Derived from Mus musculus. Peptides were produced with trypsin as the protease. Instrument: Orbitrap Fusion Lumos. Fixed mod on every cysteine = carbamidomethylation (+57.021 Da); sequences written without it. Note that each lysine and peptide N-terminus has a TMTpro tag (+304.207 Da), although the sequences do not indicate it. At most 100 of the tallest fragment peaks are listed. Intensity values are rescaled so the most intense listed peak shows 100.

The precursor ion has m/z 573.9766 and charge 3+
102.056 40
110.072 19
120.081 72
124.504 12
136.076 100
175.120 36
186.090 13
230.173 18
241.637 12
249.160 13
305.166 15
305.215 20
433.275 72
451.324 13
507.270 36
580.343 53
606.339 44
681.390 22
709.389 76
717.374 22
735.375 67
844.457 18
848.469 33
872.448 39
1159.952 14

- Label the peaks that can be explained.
  175.120 (y1); 507.270 (y4); 606.339 (y5); 735.375 (y6); 848.469 (y7); 433.275 (b1); 580.343 (b2); 709.389 (b3); 872.448 (b4); 305.166 (y2-NH3); 717.374 (y6-H2O); 681.390 (a3); 844.457 (a4); 186.090 (internal-GQ); 102.056 (immonium E); 120.081 (immonium F); 136.076 (immonium Y); 305.215 (whole tag)

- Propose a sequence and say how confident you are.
  QFEYIEVGQFR (secure)

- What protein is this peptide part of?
  Huntingtin (Htt, P42859), residues 1458 to 1468.

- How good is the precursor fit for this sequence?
  Referenced to the computed m/z of 573.9724, the error is +7.4 ppm.